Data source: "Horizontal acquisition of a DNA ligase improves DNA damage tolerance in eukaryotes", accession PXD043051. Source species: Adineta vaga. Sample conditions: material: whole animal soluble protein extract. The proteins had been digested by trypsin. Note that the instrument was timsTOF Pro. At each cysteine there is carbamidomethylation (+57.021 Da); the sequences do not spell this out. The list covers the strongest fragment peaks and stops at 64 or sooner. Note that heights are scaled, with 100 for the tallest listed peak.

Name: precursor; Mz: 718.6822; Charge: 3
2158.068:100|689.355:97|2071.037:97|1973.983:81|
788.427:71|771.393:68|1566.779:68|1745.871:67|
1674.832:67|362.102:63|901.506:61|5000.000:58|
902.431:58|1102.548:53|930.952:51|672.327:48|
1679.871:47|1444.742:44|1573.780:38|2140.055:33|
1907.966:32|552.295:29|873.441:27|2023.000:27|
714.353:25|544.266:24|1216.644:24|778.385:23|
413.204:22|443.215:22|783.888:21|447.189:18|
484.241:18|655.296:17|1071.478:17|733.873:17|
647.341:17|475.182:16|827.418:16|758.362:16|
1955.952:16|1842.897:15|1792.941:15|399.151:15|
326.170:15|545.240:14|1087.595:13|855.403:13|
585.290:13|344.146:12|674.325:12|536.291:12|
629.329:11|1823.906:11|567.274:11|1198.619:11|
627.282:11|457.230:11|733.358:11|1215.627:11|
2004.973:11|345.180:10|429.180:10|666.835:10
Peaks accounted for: y_3 443.215, y_4 544.266, y_5 672.327, y_6 771.393, y_7 902.431, y_9 1102.548, y_10 1215.627, y_12^2 733.358, y_13 1566.779, y_13^2 783.888, y_14 1679.871, y_15 1792.941, y_16 1907.966, y_17 2023.000, b_3 362.102, b_4 475.182, b_16 1842.897, y_5-NH3 655.296, y_10-NH3 1198.619, y_17-H2O 2004.973, a_4 447.189, DDL internal 344.146, DDLL internal 457.230
Hits:
1. MDDLLTSYISLMVQTMHR, 99%
Elemental formula: C92H152N24O29S3
Calculated monoisotopic mass: 2153.0319 Da
Precursor mass error: -3.3 ppm
Backbone bonds with an ion: 14 of 17
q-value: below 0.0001